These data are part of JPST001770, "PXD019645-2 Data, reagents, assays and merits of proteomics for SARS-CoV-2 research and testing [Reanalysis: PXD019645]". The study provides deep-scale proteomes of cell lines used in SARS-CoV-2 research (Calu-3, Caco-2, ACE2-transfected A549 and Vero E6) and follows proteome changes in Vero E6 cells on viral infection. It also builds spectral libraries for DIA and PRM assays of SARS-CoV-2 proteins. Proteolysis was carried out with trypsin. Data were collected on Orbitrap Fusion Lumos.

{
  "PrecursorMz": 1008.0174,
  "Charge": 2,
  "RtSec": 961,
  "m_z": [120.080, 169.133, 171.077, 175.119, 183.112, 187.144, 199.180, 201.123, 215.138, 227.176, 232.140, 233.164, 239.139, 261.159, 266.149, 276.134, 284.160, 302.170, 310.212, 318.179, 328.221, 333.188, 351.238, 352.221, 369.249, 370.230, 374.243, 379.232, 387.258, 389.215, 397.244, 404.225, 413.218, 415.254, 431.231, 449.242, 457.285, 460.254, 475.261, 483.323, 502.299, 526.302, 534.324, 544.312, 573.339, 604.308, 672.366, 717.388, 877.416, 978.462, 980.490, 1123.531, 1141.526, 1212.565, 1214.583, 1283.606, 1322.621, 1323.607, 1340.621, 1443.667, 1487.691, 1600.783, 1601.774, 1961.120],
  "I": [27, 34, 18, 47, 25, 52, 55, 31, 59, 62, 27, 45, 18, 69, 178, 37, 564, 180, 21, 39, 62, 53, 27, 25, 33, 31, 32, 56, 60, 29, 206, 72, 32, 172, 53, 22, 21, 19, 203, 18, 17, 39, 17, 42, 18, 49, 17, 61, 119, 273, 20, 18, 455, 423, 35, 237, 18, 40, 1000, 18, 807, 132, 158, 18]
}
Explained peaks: 1340.621 [y13] | 1487.691 [y14] | 284.160 [b3-H2O] | 1141.526 [y10] | 1212.565 [y11] | 978.462 [y9] | 1283.606 [y12] | 397.244 [b4-H2O] | 475.261 [y5] | 302.170 [b3] | 415.254 [b4] | 1601.774 [y15 13C] | 1600.783 [y15] | 877.416 [y8] | 404.225 [y4] | 261.159 [int LF] | 227.176 [int IL] | 328.221 [int TIL] | 717.388 [y7] | 387.258 [a4] | 215.138 [int TI] | 199.180 [int IL-CO] | 333.188 [y3] | 187.144 [int TI-CO] | 604.308 [y6] | 175.119 [y1] | 233.164 [int LF-CO] | 1323.607 [y13-NH3] | 318.179 [int LFG] | 276.134 [int FGA] | 374.243 [int ILF] | 201.123 [b2] | 389.215 [int LFGA] | 232.140 [y2] | 120.080 [Imm-F] | 183.112 [b2-H2O] | 310.212 [int TIL-H2O] | 1322.621 [y13-H2O]
Interpretation: ISTILFGAAYTC[+57.0215]LEAATGR
Confidence in the match: high
Elemental formula: C89H143N23O28S
Calculated monoisotopic mass: 2014.0194 Da
Mass error: +0.4 ppm
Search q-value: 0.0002
Measured neutral mass: 2014.020 Da
Stretches of unproven order: I1-S2